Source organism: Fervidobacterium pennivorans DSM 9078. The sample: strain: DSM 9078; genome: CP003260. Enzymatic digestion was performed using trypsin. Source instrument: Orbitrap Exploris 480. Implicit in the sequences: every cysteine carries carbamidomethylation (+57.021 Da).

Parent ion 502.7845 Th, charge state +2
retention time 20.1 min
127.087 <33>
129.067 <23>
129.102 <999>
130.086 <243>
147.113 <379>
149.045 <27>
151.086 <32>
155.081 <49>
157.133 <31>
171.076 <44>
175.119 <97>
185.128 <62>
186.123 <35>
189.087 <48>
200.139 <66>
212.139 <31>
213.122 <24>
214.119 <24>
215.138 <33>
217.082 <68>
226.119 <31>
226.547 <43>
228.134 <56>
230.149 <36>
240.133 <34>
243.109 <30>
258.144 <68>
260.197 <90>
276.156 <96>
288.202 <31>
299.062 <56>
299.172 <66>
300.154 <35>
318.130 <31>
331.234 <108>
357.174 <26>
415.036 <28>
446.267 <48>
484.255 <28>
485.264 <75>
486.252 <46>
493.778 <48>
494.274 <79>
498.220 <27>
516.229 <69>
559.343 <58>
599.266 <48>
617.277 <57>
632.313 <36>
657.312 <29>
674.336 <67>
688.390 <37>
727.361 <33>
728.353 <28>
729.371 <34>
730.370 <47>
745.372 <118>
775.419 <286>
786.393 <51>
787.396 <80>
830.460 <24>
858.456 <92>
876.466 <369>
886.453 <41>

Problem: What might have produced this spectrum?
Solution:
1) KTSEIDAIK, secure, 99%

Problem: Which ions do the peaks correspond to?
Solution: 147.113 [y1]; 260.197 [y2]; 331.234 [y3]; 559.343 [y5]; 688.390 [y6]; 775.419 [y7]; 876.466 [y8]; 230.149 [b2]; 674.336 [b6]; 745.372 [b7]; 858.456 [b8]; 129.102 [y1-H2O]; 130.086 [y1-NH3]; 212.139 [b2-H2O]; 213.122 [b2-NH3]; 299.172 [b3-H2O]; 300.154 [b3-NH3]; 657.312 [b6-NH3]; 727.361 [b7-H2O]; 728.353 [b7-NH3]; 830.460 [a8]; 493.778 [p-H2O++]; 494.274 [p-NH3++]; 157.133 [int. AI-CO]; 171.076 [int. TS-H2O]; 185.128 [int. AI]; 189.087 [int. TS]; 217.082 [int. SE]; 318.130 [int. TSE]

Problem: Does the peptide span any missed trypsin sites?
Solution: Missed sites: 1, after K1.

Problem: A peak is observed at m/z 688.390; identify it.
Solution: The annotation at m/z 688.390 is y6, which stands for the last 6 residues (EIDAIK), charge 1+.